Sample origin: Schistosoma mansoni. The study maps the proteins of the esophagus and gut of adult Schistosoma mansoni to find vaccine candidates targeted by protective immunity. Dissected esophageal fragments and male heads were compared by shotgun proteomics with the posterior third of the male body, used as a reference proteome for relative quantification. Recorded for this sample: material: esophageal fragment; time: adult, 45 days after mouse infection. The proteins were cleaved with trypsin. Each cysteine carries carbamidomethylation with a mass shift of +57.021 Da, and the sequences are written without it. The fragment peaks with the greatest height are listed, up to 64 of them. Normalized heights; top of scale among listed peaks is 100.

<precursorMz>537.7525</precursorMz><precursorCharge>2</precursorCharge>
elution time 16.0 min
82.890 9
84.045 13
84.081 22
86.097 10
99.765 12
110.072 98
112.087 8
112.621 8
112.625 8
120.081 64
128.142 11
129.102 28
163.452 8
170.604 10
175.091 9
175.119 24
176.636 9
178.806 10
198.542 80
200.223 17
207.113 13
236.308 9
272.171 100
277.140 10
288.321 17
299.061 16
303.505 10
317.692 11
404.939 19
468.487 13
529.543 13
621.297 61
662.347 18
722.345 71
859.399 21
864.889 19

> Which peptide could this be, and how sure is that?
NTHTGYEPR (prob. 99%)

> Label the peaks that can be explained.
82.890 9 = unknown
84.045 13 = immonium E-H2O
84.081 22 = unknown
86.097 10 = unknown
99.765 12 = unknown
110.072 98 = immonium H
112.087 8 = immonium R-NH3
112.621 8 = unknown
112.625 8 = unknown
120.081 64 = unknown
128.142 11 = unknown
129.102 28 = unknown
163.452 8 = unknown
170.604 10 = unknown
175.091 9 = unknown
175.119 24 = y1
176.636 9 = unknown
178.806 10 = unknown
198.542 80 = unknown
200.223 17 = unknown
207.113 13 = unknown
236.308 9 = unknown
272.171 100 = y2
277.140 10 = unknown
288.321 17 = unknown
299.061 16 = unknown
303.505 10 = unknown
317.692 11 = unknown
404.939 19 = unknown
468.487 13 = unknown
529.543 13 = unknown
621.297 61 = y5
662.347 18 = unknown
722.345 71 = y6
859.399 21 = y7
864.889 19 = unknown

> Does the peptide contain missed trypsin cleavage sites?
No, none.

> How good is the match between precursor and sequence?
The theoretical value, m/z 537.7518, yields a relative error of +1.3 ppm.

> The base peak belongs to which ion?
m/z 272.171 is labelled y2, which refers to the last 2 residues (PR), charge 1+.

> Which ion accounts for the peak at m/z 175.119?
m/z 175.119, ion y1, the last residue (R), charge 1+.